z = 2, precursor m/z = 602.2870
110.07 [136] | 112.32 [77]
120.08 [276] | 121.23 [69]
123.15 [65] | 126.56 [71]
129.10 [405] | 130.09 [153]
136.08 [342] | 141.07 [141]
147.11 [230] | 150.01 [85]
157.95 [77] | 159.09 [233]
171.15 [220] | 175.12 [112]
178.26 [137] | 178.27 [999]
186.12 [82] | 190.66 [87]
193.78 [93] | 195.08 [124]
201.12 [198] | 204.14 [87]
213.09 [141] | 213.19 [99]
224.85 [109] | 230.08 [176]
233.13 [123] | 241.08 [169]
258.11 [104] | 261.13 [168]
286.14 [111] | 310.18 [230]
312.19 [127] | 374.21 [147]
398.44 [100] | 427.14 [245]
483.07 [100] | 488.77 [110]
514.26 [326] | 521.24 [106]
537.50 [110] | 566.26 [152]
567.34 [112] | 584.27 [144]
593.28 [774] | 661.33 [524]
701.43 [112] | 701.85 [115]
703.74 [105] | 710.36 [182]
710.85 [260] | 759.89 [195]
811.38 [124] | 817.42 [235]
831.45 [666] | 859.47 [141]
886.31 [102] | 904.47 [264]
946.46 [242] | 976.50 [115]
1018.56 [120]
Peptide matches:
1. QEEGVFGFYK (confidence 99%)
Mods: none | Chemical formula: C57H78N12O17 | Monoisotopic mass: 1202.5608 Da | Precursor mass error: -1.1 ppm | Bond coverage: 6 of 9 | Source protein: Mitochondrial outer membrane protein SLC25A46 (SLC25A46, A0A096MMM2) | Neutral mass: 1202.559 Da | Order not shown by the fragments: Q1-E2, G4-V5, G7-F8
Identified fragments: {"147.11": "y1", "310.18": "y2", "514.26": "y4", "661.33": "y5", "817.42": "y7", "946.46": "y8", "258.11": "b2", "129.10": "y1-H2O", "130.09": "y1-NH3", "241.08": "b2-NH3", "427.14": "b4-NH3", "593.28": "p-H2O++", "286.14": "int EGV", "120.08": "imm(F)", "136.08": "imm(Y)"}

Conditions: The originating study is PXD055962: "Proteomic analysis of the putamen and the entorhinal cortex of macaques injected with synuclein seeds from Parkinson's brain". Sample conditions: organism: Papio (baboon). The peptides come from proteins digested with trypsin. Fragment spectra were generated by HCD and measured on Orbitrap Fusion Lumos.